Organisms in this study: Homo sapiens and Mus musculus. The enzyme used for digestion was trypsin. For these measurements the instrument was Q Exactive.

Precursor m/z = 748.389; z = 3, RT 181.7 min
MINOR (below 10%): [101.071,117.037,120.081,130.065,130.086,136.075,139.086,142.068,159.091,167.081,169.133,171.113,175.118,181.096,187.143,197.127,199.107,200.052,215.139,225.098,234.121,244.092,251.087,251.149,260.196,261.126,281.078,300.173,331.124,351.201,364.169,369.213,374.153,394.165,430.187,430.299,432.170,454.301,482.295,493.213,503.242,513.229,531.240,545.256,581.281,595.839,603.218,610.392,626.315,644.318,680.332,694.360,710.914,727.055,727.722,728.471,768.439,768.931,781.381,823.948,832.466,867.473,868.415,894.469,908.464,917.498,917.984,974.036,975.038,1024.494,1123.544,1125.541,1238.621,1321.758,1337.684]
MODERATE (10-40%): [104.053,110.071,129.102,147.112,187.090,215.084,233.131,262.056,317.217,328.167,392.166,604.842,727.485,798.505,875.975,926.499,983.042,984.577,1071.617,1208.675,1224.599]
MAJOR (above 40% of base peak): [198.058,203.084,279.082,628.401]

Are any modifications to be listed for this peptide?
Yes. Modification(s): oxidation on M2.

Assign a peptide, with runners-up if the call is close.
MM[Oxidation]ITSQDVLHSWAVPTLGLK [0.90] / M[Oxidation]MITSQDVLHSWAVPTLGLK [0.10]

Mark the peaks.
279.08 b2, 628.40 y6, 926.50 y17(2+), 392.17 b3, 1071.62 y10, 110.07 imm(H), 104.05 imm(M), 984.58 y9, 983.04 y18(2+), 147.11 y1, 1208.68 y11, 317.22 y3, 215.08 b2-64, 129.10 y1-18, 798.51 y8, 875.98 y16(2+), 604.84 y11(2+), 328.17 b3-64, 233.13 internal-M[Oxidation]I-28, 130.09 y1-17, 432.17 internal-TSQD, 369.21 internal-AVPT, 430.30 y4, 215.14 internal-IT, 1321.76 y12, 331.12 internal-SQD, 260.20 y2, 225.10 internal-HS, 187.14 internal-IT-28, 917.50 y17-18(2+), 251.09 a2, 595.84 y11-18(2+), 159.09 imm(W), 482.30 internal-PTLGL, 917.98 y17-17(2+), 727.06 precursor-64(3+), 199.11 internal-PT, 610.39 y6-18, 101.07 imm(Q), 169.13 internal-VP-28, 181.10 internal-PT-18, 197.13 internal-VP, 251.15 internal-LH, 832.47 y15(2+), 823.95 y15-17(2+), 244.09 internal-QD, 374.15 b3-18, 974.04 y18-18(2+), 261.13 internal-M[Oxidation]I, 493.21 b4, 364.17 a3, 171.11 internal-AV, 710.91 y13(2+)

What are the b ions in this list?
b2, b3 and b4.

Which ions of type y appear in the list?
y1, y2, y3, y4, y6, y8, y9, y10, y11, y12, y13, y15, y16, y17 and y18.

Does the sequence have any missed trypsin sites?
Zero.